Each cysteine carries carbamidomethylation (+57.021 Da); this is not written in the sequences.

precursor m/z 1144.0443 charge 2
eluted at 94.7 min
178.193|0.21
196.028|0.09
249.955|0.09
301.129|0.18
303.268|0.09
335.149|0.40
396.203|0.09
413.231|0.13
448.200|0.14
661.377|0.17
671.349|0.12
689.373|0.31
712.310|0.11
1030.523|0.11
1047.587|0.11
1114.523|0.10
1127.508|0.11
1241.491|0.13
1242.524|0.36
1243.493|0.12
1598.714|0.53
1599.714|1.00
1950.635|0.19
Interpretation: KFHYLPFLPSTEDVYDCR (90%)
Mods: only the fixed ones
Share of listed intensity explained: 62%
Cleavages seen: 5 of 17
Protein: HLA class II histocompatibility antigen, DR alpha chain (HLA-DRA, P01903)
Order taken from the database: K1-H3, Y4-L5, P6-L8, P9-D13, V14-D16, C17-R18
Fragment annotation:
ion	m/z
y2	335.149
y5	712.310
y10	1241.491
y13	1598.714
b3	413.231
b5	689.373
b3-17	396.203
a5	661.377
internal-FHY	448.200
y13 iso1	1599.714

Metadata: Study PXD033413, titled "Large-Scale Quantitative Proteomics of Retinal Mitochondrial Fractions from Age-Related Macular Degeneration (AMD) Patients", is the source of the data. Sample species: Homo sapiens. Sample conditions: material: retinal pigment epithelium, organelle-enriched fraction; clinical group: early AMD (Minnesota Grading System stage 2). The proteins had been digested by trypsin. The measurements were made on Orbitrap Fusion Lumos.